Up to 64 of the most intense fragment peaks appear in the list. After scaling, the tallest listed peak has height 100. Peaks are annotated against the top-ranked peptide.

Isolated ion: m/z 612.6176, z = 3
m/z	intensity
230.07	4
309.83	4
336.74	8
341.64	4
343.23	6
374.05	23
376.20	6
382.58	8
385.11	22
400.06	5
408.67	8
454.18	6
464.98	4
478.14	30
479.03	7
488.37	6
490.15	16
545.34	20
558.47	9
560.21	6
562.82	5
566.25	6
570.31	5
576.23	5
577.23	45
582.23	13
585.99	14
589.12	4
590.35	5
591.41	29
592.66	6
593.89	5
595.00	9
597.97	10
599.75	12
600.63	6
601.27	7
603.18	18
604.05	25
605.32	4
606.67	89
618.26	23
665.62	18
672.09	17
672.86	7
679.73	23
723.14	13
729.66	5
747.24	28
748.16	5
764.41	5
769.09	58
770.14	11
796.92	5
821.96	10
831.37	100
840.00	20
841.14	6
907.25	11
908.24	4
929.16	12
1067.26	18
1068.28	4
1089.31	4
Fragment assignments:
831.37 → b11++
606.67 → prec-H2O+++
769.09 → y6
478.14 → y4
747.24 → b4 or y11++
374.05 → y3-NH3 or b4++
618.26 → b3
679.73 → b8++
385.11 → y6++
545.34 → y8++
1067.26 → b6
672.09 → y5
490.15 → b2
723.14 → b9++
929.16 → y7
907.25 → b5
770.14 → y6 isotope
479.03 → y4 isotope
464.98 → y7++
1068.28 → b6 isotope
908.24 → b5 isotope
1089.31 → y8
Putative peptide: [TMT6plex]-LFQEC[Carbamidomethyl]C[Carbamidomethyl]PH[Carbamidomethyl]STDR
Certainty: 0.90
Modifications: a TMT 6/10/11-plex tag on the N-terminus, carbamidomethylation on C5, carbamidomethylation on C6 and carbamidomethylation on H8
Mass error: +0.9 ppm
Matched intensity: 58%
Bonds covered: 9 of 11
Species: Mus musculus
Measured neutral mass: 1834.831 Da

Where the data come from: Organism: Mus musculus. Cleavage enzyme: trypsin. Fragmentation = CID. Fragment m/z values are accurate only to about 0.5.